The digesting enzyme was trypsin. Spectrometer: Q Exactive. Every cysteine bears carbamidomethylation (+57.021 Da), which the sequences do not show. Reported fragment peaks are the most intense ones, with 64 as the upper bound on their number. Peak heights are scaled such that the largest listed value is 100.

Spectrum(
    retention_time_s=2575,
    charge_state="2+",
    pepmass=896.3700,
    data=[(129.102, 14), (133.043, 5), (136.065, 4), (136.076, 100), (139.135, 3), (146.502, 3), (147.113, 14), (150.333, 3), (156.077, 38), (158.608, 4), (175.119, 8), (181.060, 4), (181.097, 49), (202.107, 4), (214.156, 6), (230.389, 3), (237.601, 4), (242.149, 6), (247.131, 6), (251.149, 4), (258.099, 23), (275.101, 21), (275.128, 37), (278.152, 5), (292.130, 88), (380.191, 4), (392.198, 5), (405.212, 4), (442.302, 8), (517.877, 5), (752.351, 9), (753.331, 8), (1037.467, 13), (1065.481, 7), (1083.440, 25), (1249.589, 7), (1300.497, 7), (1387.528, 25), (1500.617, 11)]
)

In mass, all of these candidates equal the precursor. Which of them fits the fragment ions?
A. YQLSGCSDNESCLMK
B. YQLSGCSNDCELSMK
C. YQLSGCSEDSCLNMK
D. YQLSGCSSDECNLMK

Answer: C, YQLSGCSEDSCLNMK.

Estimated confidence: 99%
Identified fragments:
ion	m/z
Imm-Y	136.076
b2	292.130
y12	1387.528
y9	1083.440
b2-NH3	275.101
y1-H2O	129.102
y1	147.113
y13	1500.617
y6	752.351
y11	1300.497
int QL	242.149
int QL-CO	214.156
Imm-C(cam)	133.043
y3	392.198
y2	278.152
b3	405.212